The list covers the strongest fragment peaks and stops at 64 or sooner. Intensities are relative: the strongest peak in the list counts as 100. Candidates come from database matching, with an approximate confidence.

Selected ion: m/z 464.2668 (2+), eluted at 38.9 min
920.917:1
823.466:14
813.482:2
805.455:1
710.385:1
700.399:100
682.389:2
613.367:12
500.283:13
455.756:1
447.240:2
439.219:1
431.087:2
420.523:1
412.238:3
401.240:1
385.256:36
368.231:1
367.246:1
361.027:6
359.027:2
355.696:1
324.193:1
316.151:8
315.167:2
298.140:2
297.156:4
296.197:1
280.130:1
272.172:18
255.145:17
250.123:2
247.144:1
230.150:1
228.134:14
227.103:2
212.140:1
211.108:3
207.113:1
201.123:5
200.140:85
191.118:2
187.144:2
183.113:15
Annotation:
IS-H2O internal: 183.11
a_2: 200.14
IS internal: 201.12
b_2-NH3: 211.11
b_2: 228.13
y_2-NH3: 255.15
y_2: 272.17
b_3-H2O: 297.16
b_3-NH3: 298.14
b_3: 315.17
SLD internal: 316.15
y_3-H2O: 367.25
y_3-NH3: 368.23
y_3: 385.26
parent-NH3^2: 455.76
y_4: 500.28
y_5: 613.37
y_6-H2O: 682.39
y_6: 700.40
y_7: 813.48
Candidate peptides:
* NISLDIPR: almost certain
Modified residues: none
Elemental formula: C40H70N12O13
Matched intensity: 87%
Cleavages seen: 6 of 7
Protein's organism: Chlorobaculum tepidum

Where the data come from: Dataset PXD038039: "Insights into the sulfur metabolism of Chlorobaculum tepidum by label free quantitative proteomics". The biological source of the sample is Chlorobaculum tepidum TLS. Conditions of this sample: material: extracellular sulfur globules; time: 40 hours post incubation. Proteolysis: trypsin. Fragmentation method: HCD.